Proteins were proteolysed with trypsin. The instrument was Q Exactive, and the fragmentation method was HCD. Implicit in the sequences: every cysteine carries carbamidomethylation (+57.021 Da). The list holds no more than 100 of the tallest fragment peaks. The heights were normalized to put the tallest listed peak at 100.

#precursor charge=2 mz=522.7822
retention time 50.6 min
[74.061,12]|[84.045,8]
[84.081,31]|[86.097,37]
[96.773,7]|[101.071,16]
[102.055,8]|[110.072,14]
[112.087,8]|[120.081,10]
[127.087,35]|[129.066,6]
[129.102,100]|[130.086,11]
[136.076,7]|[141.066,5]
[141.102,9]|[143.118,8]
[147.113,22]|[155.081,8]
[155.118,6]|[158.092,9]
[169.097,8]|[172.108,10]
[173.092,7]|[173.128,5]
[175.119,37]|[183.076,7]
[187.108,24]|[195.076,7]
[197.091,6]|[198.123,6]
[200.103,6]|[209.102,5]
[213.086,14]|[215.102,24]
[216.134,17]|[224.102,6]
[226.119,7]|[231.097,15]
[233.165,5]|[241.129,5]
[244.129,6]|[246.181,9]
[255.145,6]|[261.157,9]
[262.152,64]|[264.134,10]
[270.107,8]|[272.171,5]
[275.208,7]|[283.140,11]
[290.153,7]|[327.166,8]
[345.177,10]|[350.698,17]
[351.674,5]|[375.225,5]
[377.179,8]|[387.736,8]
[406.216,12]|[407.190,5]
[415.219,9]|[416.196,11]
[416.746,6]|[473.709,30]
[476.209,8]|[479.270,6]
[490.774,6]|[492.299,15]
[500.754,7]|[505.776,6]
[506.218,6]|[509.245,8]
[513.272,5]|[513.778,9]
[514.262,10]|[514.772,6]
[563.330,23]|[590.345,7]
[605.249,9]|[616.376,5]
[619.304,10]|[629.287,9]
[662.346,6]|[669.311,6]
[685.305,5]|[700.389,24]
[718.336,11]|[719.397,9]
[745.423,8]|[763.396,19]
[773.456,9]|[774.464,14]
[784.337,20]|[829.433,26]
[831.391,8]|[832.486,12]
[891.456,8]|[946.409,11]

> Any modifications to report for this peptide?
No, none to report.

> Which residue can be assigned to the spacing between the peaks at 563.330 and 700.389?
The peaks are 137.059 apart, matching histidine (H) with residue mass 137.059.

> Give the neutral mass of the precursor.
It is 1043.550 Da, since (m/z − 1.00728) × 2 gives that value.

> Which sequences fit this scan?
1. SKEHAGLFR	99%

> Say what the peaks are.
84.045: E-18 immonium, 84.081: K-17 immonium, 86.097: L/I immonium, 102.055: E immonium, 110.072: H immonium, 112.087: R-17 immonium, 120.081: F immonium, 158.092: y1-17, 175.119: y1, 198.123: b2-18, 216.134: b2, 327.166: b3-18, 345.177: b3, 350.698: y6(2+), 406.216: y7-18(2+), 415.219: y7(2+), 479.270: y8(2+), 513.778: prec-18(2+), 563.330: y5, 700.389: y6, 829.433: y7

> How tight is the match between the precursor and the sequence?
The error is -1.3 ppm relative to the theoretical m/z of 522.7829.

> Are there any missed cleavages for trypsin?
1 found, after K2.

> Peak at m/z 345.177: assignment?
The identity of the m/z 345.177 peak is b3: the first 3 residues (SKE), charge 1+.